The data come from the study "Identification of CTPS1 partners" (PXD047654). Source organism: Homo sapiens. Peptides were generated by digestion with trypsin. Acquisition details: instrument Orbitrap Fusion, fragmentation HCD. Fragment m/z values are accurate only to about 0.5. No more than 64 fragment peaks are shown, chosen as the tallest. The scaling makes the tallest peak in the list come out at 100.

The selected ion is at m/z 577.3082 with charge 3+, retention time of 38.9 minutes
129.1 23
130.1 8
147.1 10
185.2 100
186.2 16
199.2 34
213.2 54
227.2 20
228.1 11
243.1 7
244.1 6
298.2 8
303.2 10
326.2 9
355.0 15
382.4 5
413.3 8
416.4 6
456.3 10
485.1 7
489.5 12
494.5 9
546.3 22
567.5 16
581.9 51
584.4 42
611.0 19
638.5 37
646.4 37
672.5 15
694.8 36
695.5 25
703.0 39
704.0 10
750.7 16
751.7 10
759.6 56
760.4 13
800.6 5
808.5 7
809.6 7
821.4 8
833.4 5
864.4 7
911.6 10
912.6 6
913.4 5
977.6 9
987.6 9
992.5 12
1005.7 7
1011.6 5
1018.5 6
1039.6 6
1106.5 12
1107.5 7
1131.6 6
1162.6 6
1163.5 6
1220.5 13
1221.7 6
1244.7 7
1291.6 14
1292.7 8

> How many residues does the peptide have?
Peptide length = 13 residues.

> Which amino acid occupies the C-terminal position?
Lysine (K)

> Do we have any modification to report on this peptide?
Yes, it is modified: glutathionylation on C8.

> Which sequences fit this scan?
LVILANNC[+305.0682]PALRK
Confidence in the match: 0.90
Close rivals: none found

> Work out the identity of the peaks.
ion	m/z
y1-18	129.1
y1	147.1
a2	185.2
b2	213.2
a3	298.2
y2	303.2
b3	326.2
y3	416.4
y5	584.4
y8^2+	611.0
y9^2+	646.4
y10^2+	703.0
y11^2+	759.6
y6	992.5
y7	1106.5
y7 isotope	1107.5
y8	1220.5
y8 isotope	1221.7
y9	1291.6
y9 isotope	1292.7

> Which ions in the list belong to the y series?
y1, y2, y3, y5, y6, y7, y8, y9, y10 and y11.

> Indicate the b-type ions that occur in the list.
b2 and b3.